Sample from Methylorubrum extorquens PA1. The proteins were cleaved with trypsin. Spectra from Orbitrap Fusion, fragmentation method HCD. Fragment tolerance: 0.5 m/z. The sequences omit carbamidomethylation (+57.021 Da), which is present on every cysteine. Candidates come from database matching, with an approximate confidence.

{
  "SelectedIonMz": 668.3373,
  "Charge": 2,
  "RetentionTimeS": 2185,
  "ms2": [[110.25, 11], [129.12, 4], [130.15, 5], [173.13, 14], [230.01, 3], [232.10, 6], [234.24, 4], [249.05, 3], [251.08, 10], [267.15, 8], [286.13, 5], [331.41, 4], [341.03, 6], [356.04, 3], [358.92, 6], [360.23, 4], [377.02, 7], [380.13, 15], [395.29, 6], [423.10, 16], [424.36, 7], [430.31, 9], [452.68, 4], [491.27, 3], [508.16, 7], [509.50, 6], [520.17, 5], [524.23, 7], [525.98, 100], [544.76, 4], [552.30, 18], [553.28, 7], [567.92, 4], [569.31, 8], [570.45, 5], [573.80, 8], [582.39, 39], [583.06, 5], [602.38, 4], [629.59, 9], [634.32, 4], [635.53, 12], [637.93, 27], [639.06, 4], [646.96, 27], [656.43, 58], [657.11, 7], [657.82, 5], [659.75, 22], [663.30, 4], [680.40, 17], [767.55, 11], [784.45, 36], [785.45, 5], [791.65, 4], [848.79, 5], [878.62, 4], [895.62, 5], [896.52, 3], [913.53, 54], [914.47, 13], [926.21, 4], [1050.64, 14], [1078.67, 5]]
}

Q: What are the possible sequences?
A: [+43.0058]-EIHEQPEVVGR
Match probability: 90%

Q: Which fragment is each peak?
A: imm(H) = 110.25; b1 = 173.13; y2 = 232.10; b2 = 286.13; y3 = 331.41; a3 = 395.29; b3 = 423.10; y4 = 430.31; a4 = 524.23; y9++ = 525.98; b4 = 552.30; b4 isotope = 553.28; y10++ = 582.39; y6 = 656.43; b5-NH3 = 663.30; b5 = 680.40; y7-NH3 = 767.55; y7 = 784.45; y7 isotope = 785.45; y8 = 913.53; y8 isotope = 914.47; y9 = 1050.64

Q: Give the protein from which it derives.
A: Glutamine--fructose-6-phosphate aminotransferase [isomerizing] (glmS, A0AAX3WDS7), residues 255 to 265.

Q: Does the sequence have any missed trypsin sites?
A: Count: 0.